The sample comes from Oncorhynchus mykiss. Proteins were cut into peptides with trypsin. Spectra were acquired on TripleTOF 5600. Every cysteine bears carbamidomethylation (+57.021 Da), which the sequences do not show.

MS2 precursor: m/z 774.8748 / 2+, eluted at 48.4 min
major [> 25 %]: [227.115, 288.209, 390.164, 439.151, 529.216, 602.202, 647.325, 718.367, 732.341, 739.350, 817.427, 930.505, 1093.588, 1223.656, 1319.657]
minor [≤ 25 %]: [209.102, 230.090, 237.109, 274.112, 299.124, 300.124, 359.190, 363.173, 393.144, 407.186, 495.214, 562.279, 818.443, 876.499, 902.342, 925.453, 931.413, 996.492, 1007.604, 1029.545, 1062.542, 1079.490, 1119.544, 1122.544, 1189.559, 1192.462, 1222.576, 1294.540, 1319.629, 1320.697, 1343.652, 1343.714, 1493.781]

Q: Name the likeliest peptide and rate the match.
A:
1) DNPEYLVAHAYTR: 0.99

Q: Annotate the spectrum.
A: 390.164 -> internal PEY, 439.151 -> b(4)-NH3, 602.202 -> b(5)-NH3, 647.325 -> y(5), 718.367 -> y(6), 817.427 -> y(7), 930.505 -> y(8), 1093.588 -> y(9), 1319.657 -> y(11)

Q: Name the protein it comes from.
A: heme oxygenase (biliverdin-producing) (A0A8L0DTQ1), residues 138 to 150 (shared; other genes: 3).

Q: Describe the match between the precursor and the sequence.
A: With a calculated m/z of 774.8757, the error comes to -1.2 ppm.

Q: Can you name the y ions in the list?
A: y5, y6, y7, y8, y9 and y11.

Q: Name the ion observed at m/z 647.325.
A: The peak at m/z 647.325 comes from y(5), that is, the last 5 residues (HAYTR), charge 1+.